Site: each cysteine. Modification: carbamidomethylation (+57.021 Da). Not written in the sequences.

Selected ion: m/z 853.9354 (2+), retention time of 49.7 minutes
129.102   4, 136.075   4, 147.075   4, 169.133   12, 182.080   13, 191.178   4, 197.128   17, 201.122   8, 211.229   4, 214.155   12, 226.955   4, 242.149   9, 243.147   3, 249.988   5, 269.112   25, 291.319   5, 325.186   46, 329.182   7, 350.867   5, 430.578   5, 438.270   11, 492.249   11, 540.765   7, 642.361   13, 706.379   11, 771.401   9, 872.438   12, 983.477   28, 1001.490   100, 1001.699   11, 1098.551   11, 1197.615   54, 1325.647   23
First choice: KNTQGIETEPVQLSY
Confidence: 0.99
Runners-up: none
PTMs: none | Elemental formula: C74H119N19O27 | Calculated monoisotopic mass: 1705.8523 Da | Mass error: +2.3 ppm | Cleavages seen: 10 of 14 | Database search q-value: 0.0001 | Termini: one end was not made by the enzyme | Order not shown by the fragments: K1-N2, T3-I6
Assignments: 136.075 -> imm. Y, 169.133 -> internal PV-CO, 182.080 -> y1, 197.128 -> internal PV, 201.122 -> internal LS, 214.155 -> internal QL-CO, 242.149 -> internal QL, 243.147 -> b2, 269.112 -> y2, 325.186 -> internal PVQ, 329.182 -> internal QLS, 438.270 -> internal PVQL, 492.249 -> y4-H2O, 540.765 -> b10-H2O(2+), 642.361 -> b6, 706.379 -> y6, 771.401 -> b7, 872.438 -> b8, 983.477 -> b9-H2O, 1001.490 -> b9, 1098.551 -> b10, 1197.615 -> b11, 1325.647 -> b12

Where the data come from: The specimen is from Staphylococcus aureus. Digestion of the proteins employed trypsin. Acquisition was done on Orbitrap Fusion Lumos.